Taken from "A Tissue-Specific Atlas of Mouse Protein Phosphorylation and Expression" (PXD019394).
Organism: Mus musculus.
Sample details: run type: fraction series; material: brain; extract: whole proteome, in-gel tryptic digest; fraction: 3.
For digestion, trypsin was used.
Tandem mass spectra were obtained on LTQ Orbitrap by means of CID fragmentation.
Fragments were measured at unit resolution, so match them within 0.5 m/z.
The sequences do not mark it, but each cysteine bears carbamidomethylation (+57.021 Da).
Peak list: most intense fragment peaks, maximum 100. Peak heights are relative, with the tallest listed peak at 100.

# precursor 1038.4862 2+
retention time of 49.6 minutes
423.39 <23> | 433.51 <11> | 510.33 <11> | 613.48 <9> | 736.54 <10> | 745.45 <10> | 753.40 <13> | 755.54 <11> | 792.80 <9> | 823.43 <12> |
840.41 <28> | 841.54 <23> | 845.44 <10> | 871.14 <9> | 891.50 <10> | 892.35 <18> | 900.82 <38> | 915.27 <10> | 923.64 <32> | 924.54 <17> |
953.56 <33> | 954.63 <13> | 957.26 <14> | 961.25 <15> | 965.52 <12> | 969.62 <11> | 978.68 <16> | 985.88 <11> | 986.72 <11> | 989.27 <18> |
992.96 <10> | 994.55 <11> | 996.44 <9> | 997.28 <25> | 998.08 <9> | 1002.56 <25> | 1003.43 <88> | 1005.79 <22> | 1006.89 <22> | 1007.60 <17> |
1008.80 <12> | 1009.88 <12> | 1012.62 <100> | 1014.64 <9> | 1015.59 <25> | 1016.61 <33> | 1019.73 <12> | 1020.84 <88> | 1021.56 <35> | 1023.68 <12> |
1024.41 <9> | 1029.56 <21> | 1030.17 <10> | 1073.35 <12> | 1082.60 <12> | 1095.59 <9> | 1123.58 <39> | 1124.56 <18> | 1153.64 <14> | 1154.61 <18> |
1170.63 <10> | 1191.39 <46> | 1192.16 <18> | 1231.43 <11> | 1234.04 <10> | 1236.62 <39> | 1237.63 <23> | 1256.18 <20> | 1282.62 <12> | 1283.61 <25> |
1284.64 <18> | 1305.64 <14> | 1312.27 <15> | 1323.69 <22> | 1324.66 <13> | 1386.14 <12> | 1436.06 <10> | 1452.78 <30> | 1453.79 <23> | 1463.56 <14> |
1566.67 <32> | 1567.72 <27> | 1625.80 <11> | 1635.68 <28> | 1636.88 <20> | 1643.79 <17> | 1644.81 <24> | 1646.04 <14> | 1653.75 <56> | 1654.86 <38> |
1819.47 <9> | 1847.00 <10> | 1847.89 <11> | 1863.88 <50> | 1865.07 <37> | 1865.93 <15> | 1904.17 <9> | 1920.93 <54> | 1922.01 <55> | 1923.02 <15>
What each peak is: y4 at 423.39, y5 +S at 510.33, y7 +EN at 753.40, y8 +S at 840.41, y9 +L at 953.56, y10 +E at 1082.60, y11 +A at 1153.64, y12 +E at 1282.62, y15 +PTY at 1643.79, y16++ +R at 900.82, b8 at 994.55, b9 +E at 1123.58, b10 +L at 1236.62, b11 +S at 1323.69, b12 +E at 1452.78, b13 +N at 1566.67, b14 +S at 1653.75, b16 +PI at 1863.88, b17 +G at 1920.93, y8-NH3 at 823.43, b11-H2O at 1305.64, b14-H2O at 1635.68, b7 or b16-H2O++ at 923.64, y15-H2O or a14 at 1625.80, parent-H2O++ at 1029.56, y9 iso1 at 954.63, b9 iso1 at 1124.56, b10 iso1 at 1237.63, b11 iso1 at 1324.66, b12 iso1 at 1453.79, b13 iso1 at 1567.72, b14 iso1 at 1654.86, b16 iso1 at 1865.07, b17 iso1 at 1922.01
Best match: FERPTYEAELSENSPIGH (99%)
Theoretical neutral mass: 2074.9596 Da
Precursor error: -0.8 ppm
Intensity explained: 42%
Bonds covered: 13 of 17
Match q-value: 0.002
Protein match: Protocadherin 1 (Pcdh1, F7BJK1)
Taxon: Mus musculus
Measured neutral mass: 2074.958 Da
Cleavage: one end was not made by the enzyme
Order not fixed by the main ion series: F1-E2, P4-Y6, P15-I16